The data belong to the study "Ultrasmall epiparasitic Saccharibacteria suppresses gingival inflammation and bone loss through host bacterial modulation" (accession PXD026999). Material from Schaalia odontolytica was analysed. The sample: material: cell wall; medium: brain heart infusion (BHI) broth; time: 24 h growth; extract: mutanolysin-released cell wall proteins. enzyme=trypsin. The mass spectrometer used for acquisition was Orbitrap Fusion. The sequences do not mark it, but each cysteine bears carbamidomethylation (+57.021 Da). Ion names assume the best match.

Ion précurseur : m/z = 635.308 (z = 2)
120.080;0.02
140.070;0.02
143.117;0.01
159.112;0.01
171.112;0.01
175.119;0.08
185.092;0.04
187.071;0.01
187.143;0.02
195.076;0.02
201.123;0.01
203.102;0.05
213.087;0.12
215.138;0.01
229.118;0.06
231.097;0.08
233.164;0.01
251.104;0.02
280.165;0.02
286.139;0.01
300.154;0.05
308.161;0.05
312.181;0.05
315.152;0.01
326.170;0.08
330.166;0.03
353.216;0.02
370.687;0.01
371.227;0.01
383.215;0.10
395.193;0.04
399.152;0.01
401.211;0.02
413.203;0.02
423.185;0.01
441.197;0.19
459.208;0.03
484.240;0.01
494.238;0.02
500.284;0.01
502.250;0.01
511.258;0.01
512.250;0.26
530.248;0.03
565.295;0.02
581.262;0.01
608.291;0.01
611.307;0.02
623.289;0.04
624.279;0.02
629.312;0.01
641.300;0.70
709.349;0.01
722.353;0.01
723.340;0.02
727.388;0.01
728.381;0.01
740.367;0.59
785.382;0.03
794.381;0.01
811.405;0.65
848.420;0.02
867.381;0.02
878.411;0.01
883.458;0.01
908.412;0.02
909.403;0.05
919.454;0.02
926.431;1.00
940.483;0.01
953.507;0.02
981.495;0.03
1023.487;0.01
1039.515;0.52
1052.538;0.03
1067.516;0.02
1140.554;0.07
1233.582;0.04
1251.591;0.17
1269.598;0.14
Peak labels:
143.117 int. AV-CO
171.112 int. AV
175.119 y1
187.071 int. DA
187.143 int. TL-CO
201.123 int. LD-CO
203.102 a2
213.087 b2-H2O
215.138 int. TL
229.118 int. LD
231.097 b2
286.139 int. DAV
300.154 int. LDA
312.181 y2
326.170 b3-H2O
330.166 int. TLD
370.687 y6²⁺
383.215 y3
441.197 b4-H2O
459.208 b4
502.250 a5
511.258 y9-H2O²⁺
530.248 b5
611.307 b6-H2O
623.289 y5-H2O
624.279 y5-NH3
629.312 b6
641.300 y5
722.353 y6-H2O
723.340 y6-NH3
740.367 y6
794.381 y7-NH3
811.405 y7
909.403 y8-NH3
926.431 y8
1039.515 y9
1140.554 y10
1269.598 prec
Candidate: ETLDAVEEAHR
Probability: 99%
Modified residues: none
Chemical formula: C52H84N16O21
Matched intensity: 80%
Bonds covered: 9 of 10
Termini: one end was not made by the enzyme
Order taken from the database: none